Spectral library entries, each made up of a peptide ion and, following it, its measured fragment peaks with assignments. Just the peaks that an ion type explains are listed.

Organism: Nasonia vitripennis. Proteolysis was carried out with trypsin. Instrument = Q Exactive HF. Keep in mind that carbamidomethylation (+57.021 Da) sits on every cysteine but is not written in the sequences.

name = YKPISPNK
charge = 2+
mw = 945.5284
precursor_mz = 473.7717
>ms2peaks
(70.066,35) imm(P)
(84.081,100) imm(K-NH3)
(86.097,58) imm(L/I)
(129.102,999) y(1)-H2O
(130.086,35) y(1)-NH3
(136.076,95) imm(Y)
(147.112,63) y(1)
(275.138,21) b(2)-NH3
(292.165,127) b(2)
(328.193,84) y(6)++
(358.208,125) y(3)
(392.240,18) y(7)++
(445.241,103) y(4)
(558.321,15) y(5)
(637.362,12) y(6)-H2O
(655.377,447) y(6)
//
Confidence: 99%

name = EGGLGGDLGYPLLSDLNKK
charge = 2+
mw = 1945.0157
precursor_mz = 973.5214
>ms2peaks
(136.076,241) imm(Y)
(147.113,125) y(1)
(171.113,69) GL internal
(201.124,270) LS internal
(228.134,104) LN internal
(229.117,121) DL internal
(244.093,155) b(3)
(329.183,92) a(4)
(339.166,103) b(4)-H2O
(343.162,73) DLN internal
(357.179,68) b(4)
(389.251,66) y(3)
(396.186,91) b(5)-H2O
(453.212,65) b(6)-H2O
(502.337,106) y(4)
(568.232,224) b(7)-H2O
(586.256,85) b(7)
(617.362,74) y(5)
(681.326,132) b(8)-H2O
(704.398,226) y(6)
(738.337,177) b(9)-H2O
(756.355,75) b(9)
(891.425,63) a(10)
(901.403,135) b(10)-H2O
(919.414,99) b(10)
(964.512,217) prec-H2O++
(1027.616,999) y(9)
(1190.690,136) y(10)
(1224.615,66) b(13)-H2O
(1247.700,352) y(11)
(1360.791,138) y(12)
(1475.796,90) y(13)
(1532.848,85) y(14)
(1572.824,178) y(15)-NH3
(1589.860,121) y(15)
//
Confidence: 90%

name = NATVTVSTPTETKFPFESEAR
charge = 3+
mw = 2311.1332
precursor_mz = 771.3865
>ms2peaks
(175.119,421) y(1)
(186.087,282) b(2)
(269.124,455) b(3)-H2O
(368.193,179) b(4)-H2O
(657.328,974) b(13)-NH3++
(820.396,181) y(14)++
(835.390,456) y(7)
(863.912,387) y(15)++
(913.451,285) y(16)++
(960.951,188) b(18)-NH3++
(963.974,547) y(17)++
(969.465,999) b(18)++
(982.457,301) y(8)
(1013.506,328) y(18)++
(1025.484,278) b(19)-NH3++
(1538.750,229) y(13)
(1539.743,250) y(13) iso1
//
Confidence: 99%

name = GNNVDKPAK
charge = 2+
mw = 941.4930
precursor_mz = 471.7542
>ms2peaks
(72.081,127) imm(V)
(84.082,155) imm(K-NH3)
(87.056,371) imm(N)
(129.102,443) y(1)-H2O
(147.113,557) y(1)
(155.045,362) b(2)-NH3
(172.072,654) b(2)
(269.088,161) b(3)-NH3
(286.113,412) b(3)
(315.203,999) y(3)
(386.217,132) y(7)++
(443.297,373) y(4)
(463.238,415) prec-NH3++
(558.323,627) y(5)
(657.391,175) y(6)
//
Confidence: 99%

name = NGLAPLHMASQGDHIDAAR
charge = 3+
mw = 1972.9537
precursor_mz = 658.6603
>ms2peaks
(144.077,129) a(2)
(172.071,578) b(2)
(175.119,330) y(1)
(257.160,175) a(3)
(268.129,157) b(3)-NH3
(285.155,999) b(3)
(317.192,284) y(3)
(341.685,110) y(6)++
(348.202,195) PLH internal
(356.193,181) b(4)
(432.219,240) y(4)
(545.302,199) y(5)
(550.281,151) PLHMA internal
(563.941,243) y(16)+++
(570.771,131) y(11)++
(636.293,276) y(12)++
(652.983,165) prec-NH3+++
(682.362,306) y(6)
(704.821,697) y(13)++
(761.361,184) y(14)++
(801.383,99) y(15)-NH3++
(809.890,852) y(15)++
(845.409,571) y(16)++
(854.409,227) y(8)
(982.475,89) y(9)
(1069.500,268) y(10)
(1140.536,395) y(11)
(1271.580,269) y(12)
//
Confidence: 99%